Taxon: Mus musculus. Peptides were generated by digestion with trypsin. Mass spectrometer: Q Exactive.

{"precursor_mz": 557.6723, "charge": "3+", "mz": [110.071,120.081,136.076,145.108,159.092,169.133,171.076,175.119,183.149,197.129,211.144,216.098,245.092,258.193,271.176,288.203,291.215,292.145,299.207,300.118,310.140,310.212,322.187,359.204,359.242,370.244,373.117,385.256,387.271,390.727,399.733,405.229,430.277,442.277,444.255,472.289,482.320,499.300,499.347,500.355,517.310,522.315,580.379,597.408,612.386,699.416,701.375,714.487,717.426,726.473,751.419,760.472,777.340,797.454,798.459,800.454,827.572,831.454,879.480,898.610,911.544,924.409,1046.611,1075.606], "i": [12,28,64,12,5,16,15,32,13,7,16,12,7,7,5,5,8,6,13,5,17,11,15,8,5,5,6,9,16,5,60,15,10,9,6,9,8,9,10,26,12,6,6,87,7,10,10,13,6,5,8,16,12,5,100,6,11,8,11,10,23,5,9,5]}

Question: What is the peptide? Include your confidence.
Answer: (+144.10)-RVVPSDLYPLVLR
How sure: very strong

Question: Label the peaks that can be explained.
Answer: imm Y (136.076), intact tag (145.108), VP-CO internal (169.133), y1 (175.119), PL-CO internal (183.149), VP internal (197.129), PL internal (211.144), y2-NH3 (271.176), y2 (288.203), y5 2+ (299.207), PSD internal (300.118), PLV internal (310.212), y3-NH3 (370.244), y3 (387.271), b6-H2O 2+ (390.727), b6 2+ (399.733), b3-NH3 (482.320), b3 (499.347), y4 (500.355), y5-NH3 (580.379), y5 (597.408), y6 (760.472), b6 (798.459), b7 (911.544), y9 (1075.606)

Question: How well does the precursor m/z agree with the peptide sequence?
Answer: A theoretical m/z of 557.6740 puts the error at -3.0 ppm.

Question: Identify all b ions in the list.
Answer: b3, b6 and b7.

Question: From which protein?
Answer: Nucleolar and coiled-body phosphoprotein 1 (Nolc1, E9Q5C9), residues 8 to 20.

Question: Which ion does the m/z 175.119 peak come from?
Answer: Assignment for m/z 175.119: y1, i.e. the last residue (R), charge 1+.